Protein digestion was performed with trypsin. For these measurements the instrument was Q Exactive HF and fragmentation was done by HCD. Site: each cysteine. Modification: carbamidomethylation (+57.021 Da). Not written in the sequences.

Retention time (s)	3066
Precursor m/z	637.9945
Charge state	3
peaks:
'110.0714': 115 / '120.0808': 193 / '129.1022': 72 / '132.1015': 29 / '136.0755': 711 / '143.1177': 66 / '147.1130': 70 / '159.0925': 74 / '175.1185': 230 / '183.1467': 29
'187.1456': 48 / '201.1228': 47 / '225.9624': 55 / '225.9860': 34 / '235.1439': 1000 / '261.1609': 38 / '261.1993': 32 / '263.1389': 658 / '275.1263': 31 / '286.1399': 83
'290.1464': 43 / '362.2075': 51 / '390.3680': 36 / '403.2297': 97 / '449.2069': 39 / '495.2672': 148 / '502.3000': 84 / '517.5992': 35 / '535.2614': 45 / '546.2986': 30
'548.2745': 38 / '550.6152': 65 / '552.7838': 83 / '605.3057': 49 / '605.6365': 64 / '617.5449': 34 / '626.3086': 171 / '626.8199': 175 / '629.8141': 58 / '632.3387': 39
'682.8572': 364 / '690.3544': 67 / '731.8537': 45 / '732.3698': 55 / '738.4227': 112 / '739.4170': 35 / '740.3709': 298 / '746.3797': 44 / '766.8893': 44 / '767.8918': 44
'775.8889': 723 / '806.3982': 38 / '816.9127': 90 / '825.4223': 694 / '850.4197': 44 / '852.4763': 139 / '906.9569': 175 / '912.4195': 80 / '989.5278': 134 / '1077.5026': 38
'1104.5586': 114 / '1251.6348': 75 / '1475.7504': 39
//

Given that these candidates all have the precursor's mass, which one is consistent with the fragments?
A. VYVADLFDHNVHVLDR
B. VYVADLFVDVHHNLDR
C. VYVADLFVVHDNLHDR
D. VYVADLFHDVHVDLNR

A

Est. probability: 99%
What each peak is: 110.07 immonium H, 120.08 immonium F, 136.08 immonium Y, 175.12 y1, 235.14 a2, 261.16 internal LF, 263.14 b2, 286.14 internal VAD, 290.15 y2, 362.21 b3, 403.23 y3, 495.27 y8(2+), 502.30 y4, 517.60 y13(3+), 548.27 b5, 550.62 y14(3+), 552.78 y9(2+), 626.31 y10(2+), 682.86 y11(2+), 731.85 y12-NH3(2+), 738.42 y6, 740.37 y12(2+), 746.38 b13-H2O(2+), 766.89 y13-H2O(2+), 775.89 y13(2+), 816.91 y14-NH3(2+), 825.42 y14(2+), 852.48 y7, 906.96 y15(2+), 989.53 y8, 1104.56 y9, 1251.63 y10